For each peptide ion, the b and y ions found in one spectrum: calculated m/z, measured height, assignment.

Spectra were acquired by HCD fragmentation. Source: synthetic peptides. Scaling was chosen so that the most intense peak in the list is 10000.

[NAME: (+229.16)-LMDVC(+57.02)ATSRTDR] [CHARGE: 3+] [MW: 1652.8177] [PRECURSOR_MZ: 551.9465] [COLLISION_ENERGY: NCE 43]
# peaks
{175.119, 7700} y1
{290.146, 500} y2
{317.667, 200} y5²⁺
{343.254, 2600} b1
{368.191, 200} y6²⁺
{391.194, 900} y3
{403.709, 400} y7²⁺
{474.295, 1600} b2
{483.725, 400} y8²⁺
{533.259, 2400} y9²⁺
{589.322, 10000} b3
{590.772, 200} y10²⁺
{656.293, 600} y11²⁺
{688.390, 1801} b4
{740.360, 500} b11²⁺
{848.421, 600} b5
{919.458, 100} b6
//

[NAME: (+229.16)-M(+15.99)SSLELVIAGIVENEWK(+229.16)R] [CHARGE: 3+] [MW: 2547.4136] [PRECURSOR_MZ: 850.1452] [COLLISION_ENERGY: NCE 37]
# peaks
{175.119, 8237} y1
{359.732, 5884} y3²⁺
{464.238, 1765} b2
{481.274, 8823} y5²⁺
{532.377, 1177} y2
{545.796, 2354} y6²⁺
{551.270, 1177} b3
{651.872, 2354} y8²⁺
{664.354, 1765} b4
{680.383, 4119} y9²⁺
{715.901, 5293} y10²⁺
{718.456, 5884} y3
{772.443, 8237} y11²⁺
{793.396, 10000} b5
{821.978, 5884} y12²⁺
{878.520, 2942} y13²⁺
{906.480, 9414} b6
{943.041, 1765} y14²⁺
{961.542, 4119} y5
{999.583, 1177} y15²⁺
{1005.549, 6470} b7
{1043.099, 4119} y16²⁺
{1086.615, 2354} y17²⁺
{1090.584, 7061} y6
{1189.653, 5884} y7
{1359.758, 6470} y9
{1430.795, 6470} y10
{1543.879, 3530} y11
//

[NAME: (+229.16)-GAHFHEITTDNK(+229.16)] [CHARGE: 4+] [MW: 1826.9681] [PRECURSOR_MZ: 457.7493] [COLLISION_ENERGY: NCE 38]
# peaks
{120.081, 600} imm(F)
{248.147, 500} b3²⁺
{287.192, 200} b1
{303.176, 100} y3²⁺
{303.491, 500} b6³⁺
{321.682, 300} b4²⁺
{358.229, 1400} b2
{374.868, 100} b8³⁺
{376.276, 5400} y1
{390.211, 4800} b5²⁺
{454.732, 10000} b6²⁺
{490.319, 3201} y2
{495.288, 3701} b3
{511.274, 1500} b7²⁺
{561.798, 200} b8²⁺
{605.346, 1300} y3
{642.356, 3701} b4
{669.836, 200} b10²⁺
{706.393, 200} y4
{779.415, 300} b5
{908.458, 100} b6
//